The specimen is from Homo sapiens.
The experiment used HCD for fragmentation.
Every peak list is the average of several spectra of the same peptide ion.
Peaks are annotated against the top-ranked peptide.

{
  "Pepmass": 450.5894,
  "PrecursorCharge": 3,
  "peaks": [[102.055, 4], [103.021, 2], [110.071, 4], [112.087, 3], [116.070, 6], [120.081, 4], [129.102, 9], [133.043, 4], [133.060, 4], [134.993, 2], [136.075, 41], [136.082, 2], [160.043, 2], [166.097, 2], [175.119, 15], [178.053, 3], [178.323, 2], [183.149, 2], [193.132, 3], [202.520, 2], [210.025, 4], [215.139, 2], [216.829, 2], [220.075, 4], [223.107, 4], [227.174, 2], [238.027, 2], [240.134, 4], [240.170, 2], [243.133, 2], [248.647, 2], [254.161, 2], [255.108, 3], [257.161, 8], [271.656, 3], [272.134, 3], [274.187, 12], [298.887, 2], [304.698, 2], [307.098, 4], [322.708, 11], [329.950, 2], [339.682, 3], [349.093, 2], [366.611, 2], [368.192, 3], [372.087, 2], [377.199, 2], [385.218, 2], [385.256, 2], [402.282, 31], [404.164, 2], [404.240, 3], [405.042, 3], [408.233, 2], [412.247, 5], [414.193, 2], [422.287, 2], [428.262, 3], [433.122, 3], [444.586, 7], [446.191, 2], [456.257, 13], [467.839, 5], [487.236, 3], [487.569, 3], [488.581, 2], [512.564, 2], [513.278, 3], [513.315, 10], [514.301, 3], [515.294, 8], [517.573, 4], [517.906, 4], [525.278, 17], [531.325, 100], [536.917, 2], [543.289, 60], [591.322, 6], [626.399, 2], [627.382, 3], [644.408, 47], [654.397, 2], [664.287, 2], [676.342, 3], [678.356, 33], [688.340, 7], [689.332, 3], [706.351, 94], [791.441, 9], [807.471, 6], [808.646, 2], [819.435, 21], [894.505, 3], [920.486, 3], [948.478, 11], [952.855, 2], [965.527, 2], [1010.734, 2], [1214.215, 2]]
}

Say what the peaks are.
Imm-E (102.055); Imm-R-NH3 (112.087); Imm-Y (136.075); y1+ (175.119); y3-NH3++ (193.132); int. LE-CO (215.139); int. LE (243.133); b2-NH3+ (255.108); y2-NH3+ (257.161); b2+ (272.134); y2+ (274.187); y5++ (322.708); b3-NH3+ (368.192); b3+ (385.218); y3-NH3+ (385.256); y3+ (402.282); y6++ (404.240); y10+++ (412.247); a4+ (428.262); parent-H2O+++ (444.586); b4+ (456.257); y4-H2O+ (513.315); y4-NH3+ (514.301); a5+ (515.294); b5-H2O+ (525.278); y4+ (531.325); b5+ (543.289); y5-H2O+ (626.399); y5-NH3+ (627.382); y5+ (644.408); a6+ (678.356); b6-H2O+ (688.340); b6-H2O+ isotope (689.332); b6+ (706.351); a7+ (791.441); y6+ (807.471); b7+ (819.435); y7+ (894.505); a8+ (920.486); b8+ (948.478)

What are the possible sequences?
DRLASYLEKVR (prob. 99%)